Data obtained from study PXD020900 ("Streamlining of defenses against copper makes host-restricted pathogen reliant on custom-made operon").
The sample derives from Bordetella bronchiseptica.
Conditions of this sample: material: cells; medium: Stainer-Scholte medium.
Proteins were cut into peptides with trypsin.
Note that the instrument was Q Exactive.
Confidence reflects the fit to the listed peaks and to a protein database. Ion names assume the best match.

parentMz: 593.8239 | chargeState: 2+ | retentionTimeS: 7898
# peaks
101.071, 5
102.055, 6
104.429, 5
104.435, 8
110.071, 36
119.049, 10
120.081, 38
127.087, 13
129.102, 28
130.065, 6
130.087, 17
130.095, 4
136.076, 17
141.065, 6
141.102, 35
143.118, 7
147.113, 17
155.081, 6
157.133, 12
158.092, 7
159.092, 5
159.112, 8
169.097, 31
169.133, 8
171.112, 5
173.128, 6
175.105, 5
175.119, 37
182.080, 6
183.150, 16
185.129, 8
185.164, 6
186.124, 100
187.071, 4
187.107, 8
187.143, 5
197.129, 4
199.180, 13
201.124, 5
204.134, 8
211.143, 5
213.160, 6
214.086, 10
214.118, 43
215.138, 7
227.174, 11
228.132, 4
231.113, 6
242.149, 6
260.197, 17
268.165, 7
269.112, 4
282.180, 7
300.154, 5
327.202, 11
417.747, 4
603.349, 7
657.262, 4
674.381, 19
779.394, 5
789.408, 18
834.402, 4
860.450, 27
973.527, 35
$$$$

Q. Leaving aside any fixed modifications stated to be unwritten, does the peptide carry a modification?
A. The answer is no.

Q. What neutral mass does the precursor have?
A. 1185.633 Da, from (m/z − 1.00728) × 2.

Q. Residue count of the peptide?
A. Peptide length = 11 residues.

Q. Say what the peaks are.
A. 175.119 y_1 +R | 603.349 y_5 | 674.381 y_6 +A | 789.408 y_7 +D | 860.450 y_8 +A | 973.527 y_9 +L | 214.118 b_2 +NV | 327.202 b_3 +L | 158.092 y_1-NH3 | 186.124 a_2 | 300.154 internal LAD | 102.055 immonium E

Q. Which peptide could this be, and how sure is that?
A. NVLADASVIER (prob. 0.99)